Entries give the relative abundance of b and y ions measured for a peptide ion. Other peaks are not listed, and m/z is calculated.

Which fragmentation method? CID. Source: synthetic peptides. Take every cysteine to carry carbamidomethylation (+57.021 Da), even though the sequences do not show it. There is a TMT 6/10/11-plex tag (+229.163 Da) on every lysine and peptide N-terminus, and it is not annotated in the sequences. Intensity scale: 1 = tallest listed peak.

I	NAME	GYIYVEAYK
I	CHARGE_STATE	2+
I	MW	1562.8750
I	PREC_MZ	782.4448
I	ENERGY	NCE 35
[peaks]
• {287.192, 0.150} b1
• {376.276, 0.610} y1
• {419.747, 0.030} y5^2+
• {450.255, 0.540} b2
• {539.339, 0.330} y2
• {557.821, 0.020} y7^2+
• {563.339, 0.570} b3
• {610.376, 0.760} y3
• {639.353, 0.050} y8^2+
• {726.402, 0.750} b4
• {739.419, 1.000} y4
• {825.471, 0.600} b5
• {838.487, 0.460} y5
• {954.513, 0.750} b6
• {1001.551, 0.940} y6
• {1025.551, 0.330} b7
• {1114.635, 0.430} y7
• {1188.614, 0.450} b8
• {1277.698, 0.100} y8

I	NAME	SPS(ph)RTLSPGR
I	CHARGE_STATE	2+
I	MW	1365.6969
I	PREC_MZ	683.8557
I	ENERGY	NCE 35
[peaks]
• {232.140, 0.020} y2
• {315.682, 0.040} y6^2+
• {317.202, 0.260} b1
• {329.193, 0.540} y3
• {393.733, 0.090} y7^2+
• {414.255, 0.090} b2
• {416.225, 1.000} y4
• {419.705, 0.050} b5^2+
• {476.247, 0.040} b6^2+
• {477.232, 0.260} y8^2+
• {519.763, 0.040} b7^2+
• {525.758, 0.080} y9^2+
• {529.309, 0.270} y5
• {568.289, 0.140} b8^2+
• {581.253, 0.140} b3
• {596.800, 0.320} b9^2+
• {630.357, 0.550} y6
• {737.354, 0.100} b4
• {786.458, 0.110} y7
• {838.402, 0.090} b5
• {951.486, 0.140} b6
• {953.456, 0.080} y8
• {1038.518, 0.100} b7
• {1050.509, 0.180} y9
• {1135.571, 0.020} b8
• {1192.593, 0.160} b9

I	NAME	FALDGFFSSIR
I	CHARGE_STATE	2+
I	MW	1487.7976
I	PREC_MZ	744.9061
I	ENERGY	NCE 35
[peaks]
• {375.235, 0.010} y3
• {377.239, 0.130} b1
• {378.706, 0.020} y6^2+
• {448.276, 0.150} b2
• {462.267, 0.030} y4
• {556.790, 0.360} y10^2+
• {561.360, 0.110} b3
• {609.336, 0.040} y5
• {676.387, 0.970} b4
• {733.408, 0.060} b5
• {756.404, 0.010} y6
• {813.425, 1.000} y7
• {880.477, 0.150} b6
• {928.452, 0.150} y8
• {1027.545, 0.070} b7
• {1041.536, 0.120} y9
• {1112.573, 0.190} y10
• {1114.577, 0.060} b8
• {1201.609, 0.050} b9
• {1314.693, 0.040} b10

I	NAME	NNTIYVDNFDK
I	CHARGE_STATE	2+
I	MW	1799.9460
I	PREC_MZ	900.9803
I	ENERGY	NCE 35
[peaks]
• {344.213, 0.090} b1
• {376.276, 0.740} y1
• {458.256, 0.140} b2
• {491.303, 0.090} y2
• {559.304, 0.300} b3
• {621.832, 0.010} y8^2+
• {638.371, 0.100} y3
• {672.388, 0.420} b4
• {729.377, 0.030} y10^2+
• {752.414, 1.000} y4
• {835.451, 0.430} b5
• {867.441, 0.410} y5
• {934.520, 0.260} b6
• {966.509, 0.290} y6
• {1049.547, 0.950} b7
• {1129.573, 0.530} y7
• {1163.589, 0.080} b8
• {1242.657, 0.170} y8
• {1310.658, 0.040} b9
• {1343.704, 0.060} y9
• {1425.685, 0.550} b10
• {1457.747, 0.080} y10

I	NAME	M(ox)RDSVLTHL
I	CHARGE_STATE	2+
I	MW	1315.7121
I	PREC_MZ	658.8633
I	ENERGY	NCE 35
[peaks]
• {269.161, 0.111} y2
• {370.208, 0.111} y3
• {593.316, 1.000} b8^2+
• {648.334, 0.222} b3
• {669.393, 0.222} y6
• {947.518, 0.111} b6
• {1048.566, 0.111} b7

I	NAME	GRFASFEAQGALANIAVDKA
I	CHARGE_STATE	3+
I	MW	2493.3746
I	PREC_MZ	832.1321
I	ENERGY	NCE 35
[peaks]
• {443.293, 0.010} b2
• {447.313, 0.210} y2
• {448.253, 0.050} b6^2+
• {512.774, 0.110} b7^2+
• {548.293, 0.030} b8^2+
• {562.340, 0.130} y3
• {572.350, 0.020} y9^2+
• {590.361, 0.020} b3
• {612.322, 0.090} b9^2+
• {640.833, 0.140} b10^2+
• {661.408, 0.210} y4
• {676.351, 0.390} b11^2+
• {732.445, 1.000} y5
• {732.893, 0.490} b12^2+
• {748.430, 0.020} b5
• {768.412, 0.380} b13^2+
• {800.449, 0.020} y14^2+
• {845.529, 0.100} y6
• {873.983, 0.040} y15^2+
• {881.976, 0.790} b15^2+
• {895.499, 0.030} b6
• {917.499, 0.470} y16^2+
• {953.018, 0.010} y17^2+
• {959.572, 0.220} y7
• {967.028, 0.230} b17^2+
• {1024.541, 0.330} b7
• {1026.552, 0.020} y18^2+
• {1030.609, 0.180} y8
• {1095.578, 0.050} b8
• {1143.693, 0.060} y9
• {1214.731, 0.010} y10
• {1223.637, 0.050} b9
• {1271.752, 0.030} y11
• {1280.658, 0.020} b10
• {1351.696, 0.040} b11
• {1464.780, 0.020} b12
• {1470.848, 0.010} y13
• {1535.817, 0.020} b13

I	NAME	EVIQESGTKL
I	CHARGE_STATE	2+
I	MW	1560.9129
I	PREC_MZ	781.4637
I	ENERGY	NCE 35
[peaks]
• {359.213, 0.770} b1
• {458.281, 0.830} b2
• {489.360, 0.220} y2
• {552.827, 0.010} y8^2+
• {571.365, 0.800} b3
• {590.407, 0.130} y3
• {602.361, 0.040} y9^2+
• {647.429, 0.360} y4
• {699.424, 0.630} b4
• {715.916, 1.000} b9^2+
• {734.461, 0.970} y5
• {828.466, 0.780} b5
• {863.504, 0.620} y6
• {915.498, 0.280} b6
• {972.520, 0.120} b7
• {991.562, 0.870} y7
• {1073.568, 0.170} b8
• {1104.646, 0.750} y8
• {1203.715, 0.490} y9

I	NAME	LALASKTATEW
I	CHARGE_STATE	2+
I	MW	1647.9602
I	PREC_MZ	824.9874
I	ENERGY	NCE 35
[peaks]
• {343.254, 0.130} b1
• {414.291, 0.220} b2
• {521.855, 0.110} b6^2+
• {526.285, 0.020} y7^2+
• {527.375, 0.210} b3
• {561.803, 0.060} y8^2+
• {572.379, 0.210} b7^2+
• {598.413, 0.210} b4
• {607.272, 0.030} y5
• {607.897, 0.320} b8^2+
• {618.345, 0.020} y9^2+
• {658.421, 0.370} b9^2+
• {685.445, 0.060} b5
• {722.942, 1.000} b10^2+
• {964.530, 0.080} y6
• {1042.703, 0.040} b6
• {1051.562, 0.210} y7
• {1122.599, 0.250} y8
• {1143.750, 0.020} b7
• {1214.787, 0.020} b8
• {1235.683, 0.170} y9
• {1306.720, 0.180} y10
• {1315.835, 0.010} b9

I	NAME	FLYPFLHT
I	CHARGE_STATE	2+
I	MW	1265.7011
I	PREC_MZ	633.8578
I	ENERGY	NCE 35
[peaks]
• {257.124, 0.140} y2
• {370.208, 0.030} y3
• {377.239, 0.030} b1
• {490.323, 0.070} b2
• {517.277, 0.030} y4
• {574.329, 0.970} b7^2+
• {614.330, 0.110} y5
• {653.386, 0.230} b3
• {750.439, 0.010} b4
• {777.393, 0.020} y6
• {890.477, 0.010} y7
• {897.507, 0.280} b5
• {1010.591, 1.000} b6